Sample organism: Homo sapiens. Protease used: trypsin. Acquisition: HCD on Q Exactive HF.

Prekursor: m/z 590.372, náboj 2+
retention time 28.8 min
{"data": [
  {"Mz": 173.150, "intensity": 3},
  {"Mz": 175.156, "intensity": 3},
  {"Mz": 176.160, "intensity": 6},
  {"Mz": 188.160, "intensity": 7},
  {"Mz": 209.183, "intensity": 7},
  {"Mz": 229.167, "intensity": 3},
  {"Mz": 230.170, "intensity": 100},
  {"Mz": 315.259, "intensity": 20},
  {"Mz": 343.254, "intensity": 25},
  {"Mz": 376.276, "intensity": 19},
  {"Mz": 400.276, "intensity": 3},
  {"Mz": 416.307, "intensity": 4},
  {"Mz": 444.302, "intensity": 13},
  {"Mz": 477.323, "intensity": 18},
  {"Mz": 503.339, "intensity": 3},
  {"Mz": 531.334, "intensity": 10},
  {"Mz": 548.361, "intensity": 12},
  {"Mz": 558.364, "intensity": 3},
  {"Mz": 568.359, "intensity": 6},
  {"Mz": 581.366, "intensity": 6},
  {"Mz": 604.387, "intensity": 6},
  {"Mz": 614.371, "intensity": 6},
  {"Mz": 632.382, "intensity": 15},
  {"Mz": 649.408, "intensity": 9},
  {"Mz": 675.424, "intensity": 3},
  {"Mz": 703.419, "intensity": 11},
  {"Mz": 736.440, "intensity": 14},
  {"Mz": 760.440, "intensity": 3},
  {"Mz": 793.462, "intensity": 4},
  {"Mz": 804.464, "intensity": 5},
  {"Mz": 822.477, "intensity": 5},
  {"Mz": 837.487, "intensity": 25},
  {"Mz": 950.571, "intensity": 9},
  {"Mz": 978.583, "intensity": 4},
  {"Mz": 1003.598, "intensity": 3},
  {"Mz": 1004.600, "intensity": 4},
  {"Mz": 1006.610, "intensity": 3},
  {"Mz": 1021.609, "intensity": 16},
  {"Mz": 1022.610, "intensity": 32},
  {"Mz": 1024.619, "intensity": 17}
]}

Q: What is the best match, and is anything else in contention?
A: (+229.16)-LTSTATK(+229.16)
ID confidence: firm

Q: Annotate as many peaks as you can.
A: 230.170: tag ion | 315.259: a1 | 343.254: b1 | 376.276: y1 | 416.307: a2 | 444.302: b2 | 477.323: y2 | 503.339: a3 | 531.334: b3 | 548.361: y3 | 581.366: precursor-H2O++ | 604.387: a4 | 614.371: b4-H2O | 632.382: b4 | 649.408: y4 | 675.424: a5 | 703.419: b5 | 736.440: y5 | 804.464: b6 | 837.487: y6

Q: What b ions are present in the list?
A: b1, b2, b3, b4, b5 and b6.

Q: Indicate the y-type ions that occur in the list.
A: y1, y2, y3, y4, y5 and y6.

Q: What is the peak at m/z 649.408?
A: The peak at m/z 649.408 is the ion y4, which here means the last 4 residues (TATK), charge 1+.

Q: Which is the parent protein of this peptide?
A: Prolyl 4-hydroxylase subunit alpha-1 (P4HA1, P13674), residues 66 to 72; it is shared, with other genes numbering 1.